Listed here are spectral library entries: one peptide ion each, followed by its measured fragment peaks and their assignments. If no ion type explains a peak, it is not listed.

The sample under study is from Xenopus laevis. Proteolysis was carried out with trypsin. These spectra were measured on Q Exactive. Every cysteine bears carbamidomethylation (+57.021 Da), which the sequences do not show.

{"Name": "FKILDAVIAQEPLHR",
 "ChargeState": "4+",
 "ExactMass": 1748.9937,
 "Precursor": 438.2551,
 "moz": [158.091, 175.119, 186.124, 261.659, 276.171, 312.177, 313.186, 348.202, 425.259, 425.729, 522.312, 651.358, 688.401, 779.403, 850.459],
 "intensity": [82, 825, 210, 62, 73, 195, 83, 50, 60, 70, 1000, 259, 85, 75, 187],
 "ann": ["y1-NH3", "y1", "b3-H2O^2", "y4^2", "b2", "y2", "IAQ internal", "PLH internal", "y3", "y7^2", "y4", "y5", "b6", "y6", "y7"]}
Confidence in the match: 99%